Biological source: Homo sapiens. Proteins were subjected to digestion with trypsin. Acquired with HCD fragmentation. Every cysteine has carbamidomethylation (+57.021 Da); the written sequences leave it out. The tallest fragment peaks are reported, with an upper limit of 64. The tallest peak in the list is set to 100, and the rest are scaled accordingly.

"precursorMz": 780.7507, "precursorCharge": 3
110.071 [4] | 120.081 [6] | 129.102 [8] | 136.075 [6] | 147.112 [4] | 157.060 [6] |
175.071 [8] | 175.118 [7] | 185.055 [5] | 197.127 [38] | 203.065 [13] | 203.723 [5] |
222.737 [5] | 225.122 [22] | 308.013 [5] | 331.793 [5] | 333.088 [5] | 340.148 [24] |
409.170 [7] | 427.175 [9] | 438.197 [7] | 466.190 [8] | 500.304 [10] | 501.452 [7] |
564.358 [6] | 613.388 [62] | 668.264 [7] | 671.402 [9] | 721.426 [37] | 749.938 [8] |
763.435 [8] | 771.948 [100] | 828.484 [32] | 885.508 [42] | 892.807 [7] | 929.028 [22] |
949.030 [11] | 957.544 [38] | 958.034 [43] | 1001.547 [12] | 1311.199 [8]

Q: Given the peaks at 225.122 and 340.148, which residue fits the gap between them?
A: It works out to 115.026, which fits aspartate (D) (residue mass 115.027).

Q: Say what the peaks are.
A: y13 2+ at 771.948, y10 2+ at 613.388, y15 2+ at 885.508, y17 2+ at 957.544, a2 at 197.127, y12 2+ at 721.426, y14 2+ at 828.484, b3 at 340.148, b2 at 225.122, y16 2+ at 929.028, internal DS at 203.065, y17-NH3 2+ at 949.030, y8 2+ at 500.304, b4 at 427.175, b5-H2O at 466.190, y13-NH3 2+ at 763.435, internal DS-CO at 175.071, b4-H2O at 409.170, y1 at 175.118, internal DS-H2O at 185.055

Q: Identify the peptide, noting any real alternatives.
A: [Gln->pyro-Glu]-QIDSGSNLTTDLIVQRIITNR (firm, 99%)

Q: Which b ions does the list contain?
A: b2, b3 and b4.

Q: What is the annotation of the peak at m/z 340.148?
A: Ion b3 is the peak at m/z 340.148: the first 3 residues (QID), charge 1+.

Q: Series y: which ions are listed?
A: y1, y8, y10, y12, y13, y14, y15, y16 and y17.